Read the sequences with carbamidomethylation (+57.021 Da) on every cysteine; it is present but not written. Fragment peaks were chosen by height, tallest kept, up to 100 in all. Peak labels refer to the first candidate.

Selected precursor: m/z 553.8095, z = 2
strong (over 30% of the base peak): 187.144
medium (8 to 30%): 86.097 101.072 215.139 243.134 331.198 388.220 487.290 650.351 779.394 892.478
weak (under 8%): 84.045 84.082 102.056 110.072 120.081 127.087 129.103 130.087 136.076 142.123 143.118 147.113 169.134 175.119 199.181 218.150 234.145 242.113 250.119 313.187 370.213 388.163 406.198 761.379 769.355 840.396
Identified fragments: 84.05 [imm(E-H2O)] | 84.08 [imm(K-NH3)] | 86.10 [imm(L/I)] | 102.06 [imm(E)] | 129.10 [y(1)-H2O] | 130.09 [y(1)-NH3] | 136.08 [imm(Y)] | 147.11 [y(1)] | 187.14 [a(2)] | 215.14 [b(2)] | 234.15 [y(2)] | 242.11 [GPS internal] | 243.13 [LE internal] | 313.19 [y(3)-H2O] | 331.20 [y(3)] | 370.21 [y(4)-H2O] | 388.22 [y(4)] | 406.20 [LEY internal] | 487.29 [y(5)] | 650.35 [y(6)] | 761.38 [y(7)-H2O] | 779.39 [y(7)] | 892.48 [y(8)]
Ranking:
- TILEYVGPSK (confidence 0.99)
Modifications: none
Formula: C51H83N11O16
Error: +2.3 ppm
Matched intensity: 89%
Backbone bonds with an ion: 8 of 9
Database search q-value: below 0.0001
Observed mass: 1105.604 Da
Residues the ladder does not order: T1-I2

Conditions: Material from Verticillium dahliae JR2 was analysed. The study characterises the four velvet proteins of the plant-pathogenic fungus Verticillium dahliae (Vel1, Vel2, Vel3, Vos1) in development, secondary metabolism and tomato infection. For the proteomics part, GFP-tagged velvet proteins were affinity-purified from vegetative mycelium with GFP-Trap beads and compared with free GFP and wild-type controls to find interaction partners. Sample details: strain: JR2; material: mycelium; medium: potato dextrose medium; time: 72 h growth; extract: GFP-Trap affinity pull-down. Peptides were generated by digestion with trypsin. Tandem mass spectra were obtained on Q Exactive HF. Note that fragments of known charge are reported as if singly charged.